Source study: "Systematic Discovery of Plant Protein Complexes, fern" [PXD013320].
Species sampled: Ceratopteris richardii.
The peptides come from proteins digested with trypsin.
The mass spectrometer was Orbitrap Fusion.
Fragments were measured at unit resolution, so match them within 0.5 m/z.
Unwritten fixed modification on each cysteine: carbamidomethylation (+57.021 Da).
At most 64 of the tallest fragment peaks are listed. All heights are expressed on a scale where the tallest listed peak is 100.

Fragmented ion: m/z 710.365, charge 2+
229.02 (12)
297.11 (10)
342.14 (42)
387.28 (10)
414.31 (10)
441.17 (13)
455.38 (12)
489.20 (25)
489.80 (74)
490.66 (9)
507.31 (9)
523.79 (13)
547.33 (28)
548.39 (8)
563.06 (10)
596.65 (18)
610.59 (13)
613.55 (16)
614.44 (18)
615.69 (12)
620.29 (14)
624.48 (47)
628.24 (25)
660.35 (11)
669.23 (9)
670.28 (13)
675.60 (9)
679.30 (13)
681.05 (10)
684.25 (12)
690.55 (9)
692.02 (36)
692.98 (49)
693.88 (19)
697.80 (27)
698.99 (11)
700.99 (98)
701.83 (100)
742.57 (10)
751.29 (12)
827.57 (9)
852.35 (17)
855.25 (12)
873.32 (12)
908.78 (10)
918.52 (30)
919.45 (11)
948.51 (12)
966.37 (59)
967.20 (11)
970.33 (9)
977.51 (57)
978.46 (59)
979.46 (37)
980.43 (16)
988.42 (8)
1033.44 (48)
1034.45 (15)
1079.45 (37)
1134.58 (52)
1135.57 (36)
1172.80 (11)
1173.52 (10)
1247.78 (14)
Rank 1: ATLTDEEIDALTK (99%)
PTMs: none
Monoisotopic mass: 1418.7141 Da
Protein match: Malate dehydrogenase (KP509_16G039200, A0A8T2SYX5)
Order not shown by the fragments: A1-T2, A10-K13
Fragment ions: {"b(4)": 387.28, "y(4)-H2O": 414.31, "y(5)": 547.33, "y(5)+i": 548.39, "y(11)²⁺": 624.48, "y(6)": 660.35, "parent-H2O²⁺": 701.83, "b(8)": 873.32, "y(8)": 918.52, "y(8)+i": 919.45, "b(9)-H2O": 970.33, "b(9)": 988.42, "y(9)": 1033.44, "y(9)+i": 1034.45, "y(10)": 1134.58, "y(10)+i": 1135.57, "y(11)": 1247.78}